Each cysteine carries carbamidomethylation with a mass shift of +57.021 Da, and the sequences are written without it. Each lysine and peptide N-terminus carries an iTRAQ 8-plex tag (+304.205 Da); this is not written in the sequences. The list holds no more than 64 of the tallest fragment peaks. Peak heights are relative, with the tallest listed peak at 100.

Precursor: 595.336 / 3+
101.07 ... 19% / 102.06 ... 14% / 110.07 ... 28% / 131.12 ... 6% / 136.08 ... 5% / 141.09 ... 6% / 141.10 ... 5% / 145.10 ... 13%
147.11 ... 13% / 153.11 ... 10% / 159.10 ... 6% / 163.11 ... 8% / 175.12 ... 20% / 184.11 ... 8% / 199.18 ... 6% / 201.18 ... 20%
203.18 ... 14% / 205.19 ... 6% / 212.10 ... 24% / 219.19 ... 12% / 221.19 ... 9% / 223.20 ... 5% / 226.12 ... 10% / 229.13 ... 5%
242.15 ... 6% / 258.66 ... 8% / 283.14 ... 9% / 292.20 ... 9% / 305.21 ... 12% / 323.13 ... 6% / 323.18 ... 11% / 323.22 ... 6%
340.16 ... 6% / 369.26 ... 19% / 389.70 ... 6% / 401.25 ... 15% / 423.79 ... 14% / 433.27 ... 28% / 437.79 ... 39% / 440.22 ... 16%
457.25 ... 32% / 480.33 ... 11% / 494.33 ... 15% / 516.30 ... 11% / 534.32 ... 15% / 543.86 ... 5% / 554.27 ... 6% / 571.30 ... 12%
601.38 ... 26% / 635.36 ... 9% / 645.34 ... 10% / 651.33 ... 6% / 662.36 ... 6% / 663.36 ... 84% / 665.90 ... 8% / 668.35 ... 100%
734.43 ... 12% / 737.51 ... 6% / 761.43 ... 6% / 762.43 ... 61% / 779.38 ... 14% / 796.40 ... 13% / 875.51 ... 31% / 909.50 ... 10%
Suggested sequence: QTEVLLQPNPNAR, probability 99%
Mods: only the fixed ones
Formula: C70[13C]7H130N23[15N]O24
Share of listed intensity explained: 58%
Backbone bonds with an ion: 10 of 12
Protein's organism: Capra hircus
Precursor neutral mass: 1782.986 Da
Order taken from the database: P10-A12
Fragment matches:
mz,ion
101.07,imm. Q
102.06,imm. E
175.12,y1+
184.11,int(PN-CO)
212.10,int(PN)
226.12,int(QP)
229.13,y4++
242.15,int(LQ)
283.14,int(PNA)
340.16,int(QPN)
433.27,b1+
440.22,y4-NH3+
457.25,y4+
516.30,b2-H2O+
534.32,b2+
554.27,y5-NH3+
571.30,y5+
635.36,a3+
645.34,b3-H2O+
651.33,y6-NH3+
663.36,b3+
668.35,y6+
762.43,b4+
779.38,y7-NH3+
796.40,y7+
875.51,b5+
909.50,y8+

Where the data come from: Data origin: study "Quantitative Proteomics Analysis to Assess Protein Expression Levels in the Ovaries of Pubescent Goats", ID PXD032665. Organism of origin: Capra hircus. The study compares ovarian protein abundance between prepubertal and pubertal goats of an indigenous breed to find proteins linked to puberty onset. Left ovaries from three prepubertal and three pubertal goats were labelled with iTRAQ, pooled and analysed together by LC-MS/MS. Proteins were proteolysed with trypsin. Source instrument: Q Exactive HF.